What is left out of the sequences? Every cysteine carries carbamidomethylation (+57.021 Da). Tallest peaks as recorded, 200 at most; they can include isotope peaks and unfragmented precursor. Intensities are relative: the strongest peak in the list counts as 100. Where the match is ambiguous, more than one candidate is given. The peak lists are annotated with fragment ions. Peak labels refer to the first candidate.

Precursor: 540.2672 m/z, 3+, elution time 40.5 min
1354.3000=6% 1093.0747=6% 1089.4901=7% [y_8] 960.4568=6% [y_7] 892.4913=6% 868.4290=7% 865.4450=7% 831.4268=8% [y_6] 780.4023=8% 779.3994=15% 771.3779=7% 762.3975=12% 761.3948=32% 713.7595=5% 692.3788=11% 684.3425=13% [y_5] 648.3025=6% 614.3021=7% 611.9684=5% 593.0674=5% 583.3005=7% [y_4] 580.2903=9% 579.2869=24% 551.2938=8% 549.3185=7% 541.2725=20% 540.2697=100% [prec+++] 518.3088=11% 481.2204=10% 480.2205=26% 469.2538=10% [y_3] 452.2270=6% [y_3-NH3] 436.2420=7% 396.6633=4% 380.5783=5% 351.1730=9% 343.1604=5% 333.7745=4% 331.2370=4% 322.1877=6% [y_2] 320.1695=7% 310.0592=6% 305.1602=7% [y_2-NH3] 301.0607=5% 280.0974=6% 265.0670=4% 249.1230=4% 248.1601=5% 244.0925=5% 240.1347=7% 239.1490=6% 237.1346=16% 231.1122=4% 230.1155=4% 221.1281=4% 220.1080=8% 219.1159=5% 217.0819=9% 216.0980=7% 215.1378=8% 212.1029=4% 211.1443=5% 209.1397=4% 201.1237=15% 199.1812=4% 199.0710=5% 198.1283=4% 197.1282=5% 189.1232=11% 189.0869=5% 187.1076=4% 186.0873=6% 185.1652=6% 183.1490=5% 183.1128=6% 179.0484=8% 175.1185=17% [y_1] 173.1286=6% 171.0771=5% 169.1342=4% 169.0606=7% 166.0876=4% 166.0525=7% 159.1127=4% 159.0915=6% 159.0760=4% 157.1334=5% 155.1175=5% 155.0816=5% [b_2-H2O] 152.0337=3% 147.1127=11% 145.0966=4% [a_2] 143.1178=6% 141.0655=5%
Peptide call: ATTQKEEFTNFFR (confidence 99%)
PTMs: none; Chemical formula: C73H107N19O23; Theoretical neutral mass: 1617.7787 Da; Backbone bonds with an ion: 8 of 12; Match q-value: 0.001; Species: Madurella mycetomatis; Measured neutral mass: 1617.780 Da; Termini: one end was not made by the enzyme; Order taken from the database: A1-K5

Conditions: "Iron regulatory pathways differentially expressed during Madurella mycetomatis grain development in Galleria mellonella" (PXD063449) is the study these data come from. Sample from Madurella mycetomatis. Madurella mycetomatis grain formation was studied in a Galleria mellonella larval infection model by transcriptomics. Sample conditions: strain: MM55; material: mycelia; treatment: iron limitation; time: 7 days; medium: iron-deplete yeast nitrogen base with glucose and glutamine, pH 6.5; extract: SDS lysate, FASP tryptic digest. The protease used was trypsin. Precursors were fragmented using HCD; instrument: Q Exactive.